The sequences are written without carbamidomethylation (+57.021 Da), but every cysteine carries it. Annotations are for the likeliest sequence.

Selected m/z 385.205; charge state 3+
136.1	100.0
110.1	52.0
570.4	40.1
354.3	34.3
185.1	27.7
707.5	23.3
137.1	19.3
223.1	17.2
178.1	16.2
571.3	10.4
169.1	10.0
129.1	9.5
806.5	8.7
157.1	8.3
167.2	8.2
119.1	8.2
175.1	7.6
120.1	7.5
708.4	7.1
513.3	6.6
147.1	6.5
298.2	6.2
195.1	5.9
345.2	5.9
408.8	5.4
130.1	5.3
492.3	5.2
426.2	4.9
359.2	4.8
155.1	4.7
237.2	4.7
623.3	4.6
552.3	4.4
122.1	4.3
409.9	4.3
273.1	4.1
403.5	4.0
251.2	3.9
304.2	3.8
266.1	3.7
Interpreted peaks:
imm. H	110.1
imm. Y	136.1
y1-H2O	167.2
y1	185.1
a2	223.1
b2	251.2
y2	298.2
y6-H2O++	345.2
y6++	354.3
y3	426.2
y4	513.3
y5-H2O	552.3
y5	570.4
y5 iso1	571.3
b6-H2O	623.3
y6	707.5
y6 iso1	708.4
y7	806.5
Possible identities:
* YSPVHGSQLR(+10) (near certain, 99%)
Mods: a heavy SILAC label on R10
Backbone bonds with an ion: 8 of 9
Taxon: Homo sapiens
Stretches of unproven order: Y1-S2

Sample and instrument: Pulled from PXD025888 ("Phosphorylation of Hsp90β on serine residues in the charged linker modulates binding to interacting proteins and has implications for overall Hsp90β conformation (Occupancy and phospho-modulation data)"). The specimen is from Homo sapiens. Instrument used: Orbitrap Fusion. Low-resolution MS/MS; allow 0.5 m/z on fragment masses.